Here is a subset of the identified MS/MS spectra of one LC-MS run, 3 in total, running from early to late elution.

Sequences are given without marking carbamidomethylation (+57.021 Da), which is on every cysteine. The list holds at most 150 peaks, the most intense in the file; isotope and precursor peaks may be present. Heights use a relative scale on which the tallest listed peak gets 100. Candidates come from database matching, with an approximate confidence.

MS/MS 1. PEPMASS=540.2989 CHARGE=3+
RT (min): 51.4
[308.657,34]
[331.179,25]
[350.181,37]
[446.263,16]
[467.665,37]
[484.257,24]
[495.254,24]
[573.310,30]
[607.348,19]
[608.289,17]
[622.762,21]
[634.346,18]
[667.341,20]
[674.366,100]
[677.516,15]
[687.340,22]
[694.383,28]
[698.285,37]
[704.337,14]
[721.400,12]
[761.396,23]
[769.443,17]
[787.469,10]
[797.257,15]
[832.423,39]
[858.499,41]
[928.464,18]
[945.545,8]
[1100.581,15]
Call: YKLNNQAIVEAVEK 90%
Error: +1.4 ppm
Precursor neutral mass: 1617.875 Da
Annotated peaks: 308.657 (b5-NH3++), 446.263 (y4), 674.366 (y6), 761.396 (b6), 769.443 (y7-H2O), 787.469 (y7), 832.423 (b7), 858.499 (y8), 1100.581 (y10)

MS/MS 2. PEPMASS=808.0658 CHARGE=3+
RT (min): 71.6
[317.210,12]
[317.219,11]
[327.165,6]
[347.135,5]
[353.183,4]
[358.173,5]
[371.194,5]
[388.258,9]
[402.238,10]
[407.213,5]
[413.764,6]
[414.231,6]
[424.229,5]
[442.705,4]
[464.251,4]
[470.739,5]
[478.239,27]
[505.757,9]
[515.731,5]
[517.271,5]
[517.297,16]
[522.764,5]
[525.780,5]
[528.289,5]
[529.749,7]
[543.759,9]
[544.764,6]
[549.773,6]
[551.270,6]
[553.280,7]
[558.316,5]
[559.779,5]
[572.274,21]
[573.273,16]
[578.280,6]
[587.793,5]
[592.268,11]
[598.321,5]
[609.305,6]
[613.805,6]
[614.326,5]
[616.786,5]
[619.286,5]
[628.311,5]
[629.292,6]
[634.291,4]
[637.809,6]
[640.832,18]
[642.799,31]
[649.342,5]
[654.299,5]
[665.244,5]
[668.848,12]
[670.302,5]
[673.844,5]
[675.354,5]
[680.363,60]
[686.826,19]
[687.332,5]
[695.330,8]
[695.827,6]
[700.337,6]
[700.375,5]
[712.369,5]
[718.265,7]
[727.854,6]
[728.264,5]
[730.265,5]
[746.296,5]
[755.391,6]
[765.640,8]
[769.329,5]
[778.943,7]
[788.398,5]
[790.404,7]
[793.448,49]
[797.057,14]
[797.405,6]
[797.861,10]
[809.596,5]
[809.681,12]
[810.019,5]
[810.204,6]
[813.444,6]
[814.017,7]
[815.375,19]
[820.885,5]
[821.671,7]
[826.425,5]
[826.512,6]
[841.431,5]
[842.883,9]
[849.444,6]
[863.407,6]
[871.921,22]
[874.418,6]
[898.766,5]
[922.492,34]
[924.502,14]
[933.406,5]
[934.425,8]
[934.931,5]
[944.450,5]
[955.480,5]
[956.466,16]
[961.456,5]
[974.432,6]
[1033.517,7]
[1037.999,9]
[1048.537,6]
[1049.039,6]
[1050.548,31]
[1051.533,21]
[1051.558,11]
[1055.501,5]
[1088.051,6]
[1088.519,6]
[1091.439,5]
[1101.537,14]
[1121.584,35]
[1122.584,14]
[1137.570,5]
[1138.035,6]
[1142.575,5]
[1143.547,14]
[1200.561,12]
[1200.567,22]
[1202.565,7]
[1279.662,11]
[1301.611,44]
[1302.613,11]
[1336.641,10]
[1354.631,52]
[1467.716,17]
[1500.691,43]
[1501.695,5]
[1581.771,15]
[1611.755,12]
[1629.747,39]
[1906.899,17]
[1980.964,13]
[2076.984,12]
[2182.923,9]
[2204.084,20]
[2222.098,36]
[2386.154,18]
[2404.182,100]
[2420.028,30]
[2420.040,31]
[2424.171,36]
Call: AEGALRGWNMGGTAQELYEAGIK 99%
Error: +0.4 ppm
Precursor neutral mass: 2421.176 Da
Annotated peaks: 317.219 (y3), 353.183 (internal-QEL-H2O), 358.173 (internal-GTAQ), 371.194 (internal-QEL), 388.258 (y4), 478.239 (b9++), 517.271 (y9-NH3++), 517.297 (y5), 525.780 (y9++), 543.759 (b10++), 572.274 (b11++), 592.268 (b12-NH3++), 642.799 (b13-NH3++), 668.848 (y13++), 680.363 (y6), 686.826 (b14++), 687.332 (b14++ M+1), 793.448 (y7), 813.444 (a8), 815.375 (b16++), 841.431 (b8), 863.407 (b17-NH3++), 871.921 (b17++), 922.492 (y8), 944.450 (b18-H2O++), 955.480 (b9), 1033.517 (y9-NH3), 1050.548 (y9), 1051.558 (y9 M+1), 1121.584 (y10), 1122.584 (y10 M+1), 1143.547 (b11), 1200.561 (b12), 1279.662 (y12), 1301.611 (b13), 1302.613 (b13 M+1), 1354.631 (b14-H2O), 1467.716 (y14), 1500.691 (b15), 1501.695 (b15 M+1), 1581.771 (y15), 1611.755 (b16-H2O), 1629.747 (b16), 1980.964 (y18), 2204.084 (y21-H2O), 2222.098 (y21)

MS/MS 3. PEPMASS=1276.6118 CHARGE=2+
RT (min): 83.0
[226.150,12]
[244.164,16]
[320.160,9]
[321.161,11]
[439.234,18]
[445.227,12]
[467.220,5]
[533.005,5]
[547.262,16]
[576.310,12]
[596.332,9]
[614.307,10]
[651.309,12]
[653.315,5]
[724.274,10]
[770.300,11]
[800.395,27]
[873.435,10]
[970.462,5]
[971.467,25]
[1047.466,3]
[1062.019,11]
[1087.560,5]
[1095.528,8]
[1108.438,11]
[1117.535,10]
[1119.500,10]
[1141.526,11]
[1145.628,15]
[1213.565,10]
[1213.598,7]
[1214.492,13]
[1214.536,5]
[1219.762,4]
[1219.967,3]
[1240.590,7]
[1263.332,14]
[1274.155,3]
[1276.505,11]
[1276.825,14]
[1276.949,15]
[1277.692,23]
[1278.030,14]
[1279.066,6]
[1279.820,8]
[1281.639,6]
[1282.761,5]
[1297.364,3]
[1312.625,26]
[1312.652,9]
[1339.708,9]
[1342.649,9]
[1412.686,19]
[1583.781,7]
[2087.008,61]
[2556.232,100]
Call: VGYFPSFTAGWVVSDESFFGQPK 90%
Error: +1.2 ppm
Precursor neutral mass: 2551.209 Da
Annotated peaks: 244.164 (y2), 320.160 (b3), 439.234 (a4), 467.220 (b4), 576.310 (y5), 651.309 (b6), 970.462 (b9), 1141.526 (y10), 1213.565 (b11), 1240.590 (y11), 1312.625 (b12)

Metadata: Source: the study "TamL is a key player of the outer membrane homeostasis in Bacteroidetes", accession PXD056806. The sample was taken from Flavobacterium johnsoniae. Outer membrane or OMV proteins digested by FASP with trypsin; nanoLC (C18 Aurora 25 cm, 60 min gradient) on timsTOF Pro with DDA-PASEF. Experimental condition: medium: CYE medium. The sample was digested using trypsin. The data come from timsTOF Pro.